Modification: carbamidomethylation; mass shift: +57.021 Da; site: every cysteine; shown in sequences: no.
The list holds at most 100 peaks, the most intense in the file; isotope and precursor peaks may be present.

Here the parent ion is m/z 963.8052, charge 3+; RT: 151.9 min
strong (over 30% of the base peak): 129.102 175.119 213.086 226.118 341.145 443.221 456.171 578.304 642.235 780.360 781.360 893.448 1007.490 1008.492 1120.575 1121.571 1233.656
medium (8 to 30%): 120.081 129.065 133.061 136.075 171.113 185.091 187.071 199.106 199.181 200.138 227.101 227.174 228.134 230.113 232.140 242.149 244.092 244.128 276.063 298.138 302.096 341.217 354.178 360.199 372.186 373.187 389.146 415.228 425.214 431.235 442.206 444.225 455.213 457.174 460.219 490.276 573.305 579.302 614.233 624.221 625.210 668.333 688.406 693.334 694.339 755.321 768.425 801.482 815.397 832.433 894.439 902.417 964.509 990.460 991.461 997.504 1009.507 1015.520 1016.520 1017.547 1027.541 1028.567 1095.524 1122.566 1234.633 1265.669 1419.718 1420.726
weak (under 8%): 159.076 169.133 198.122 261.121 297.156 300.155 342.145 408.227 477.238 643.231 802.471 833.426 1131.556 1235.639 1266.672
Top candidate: AGDKAPQFSLPDQDGEIINLSDFAGQR - 99%
Modifications: none
Elemental formula: C125H193N35O44
Precursor mass error: -0.1 ppm
Bonds covered: 18 of 26
Source protein: thioredoxin-dependent peroxiredoxin (bcp, B4EY80)
Protein positions: 6-32
Residues the ladder does not order: A1-G2, P6-Q7, S9-L10, P11-D14, G15-E16, G25-Q26
Peak identities:
| m/z | ion |
|---|---|
| 1007.490 | y9 |
| 780.360 | y7 |
| 578.304 | y5 |
| 1120.575 | y10 |
| 226.118 | internal-PQ |
| 443.221 | b5 |
| 456.171 | internal-PDQD |
| 893.448 | y8 |
| 642.235 | internal-PDQDGE |
| 1121.571 | y10 M+1 |
| 1008.492 | y9 M+1 |
| 341.145 | internal-PDQ |
| 175.119 | y1 |
| 213.086 | internal-PD |
| 781.360 | y7 M+1 |
| 1233.656 | y11 |
| 1015.520 | b10 |
| 425.214 | b5-H2O |
| 120.081 | imm F |
| 579.302 | y5 M+1 |
| 373.187 | internal-PQF |
| 431.235 | y4 |
| 244.092 | b3 |
| 693.334 | y6 |
| 815.397 | b8 |
| 228.134 | internal-IN |
| 990.460 | y9-NH3 |
| 372.186 | b4 |
| 444.225 | internal-APQF |
| 1016.520 | b10 M+1 |
| 1122.566 | y10 M+2 |
| 187.071 | internal-GE |
| 360.199 | y3 |
| 200.138 | internal-KA |
| 341.217 | internal-IIN |
| 1419.718 | y13 |
| 244.128 | internal-DK |
| 997.504 | b10-H2O |
| 991.461 | y9-NH3 M+1 |
| 302.096 | internal-DGE |
| 199.181 | internal-II-CO |
| 227.174 | internal-II |
| 668.333 | b7 |
| 573.305 | internal-PQFSL |
| 1420.726 | y13 M+1 |
| 694.339 | y6 M+1 |
| 129.065 | b2 |
| 354.178 | b4-H2O |
| 460.219 | internal-PQFS |
| 415.228 | a5 |
| 457.174 | internal-PDQD M+1 |
| 185.091 | internal-PD-CO |
| 300.155 | internal-GEI |
| 297.156 | internal-APQ |
| 159.076 | internal-GE-CO |
| 342.145 | internal-PDQ M+1 |
| 198.122 | internal-PQ-CO |

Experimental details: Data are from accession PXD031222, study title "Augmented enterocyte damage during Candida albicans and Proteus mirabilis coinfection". The study's record names Candida albicans and Proteus mirabilis HI4320. Conditions of this sample: strain: HI4320; medium: KBM cell culture medium; treatment: none (unconditioned medium); time: 5 h. Proteins were cut into peptides with trypsin. MS used: Q Exactive HF.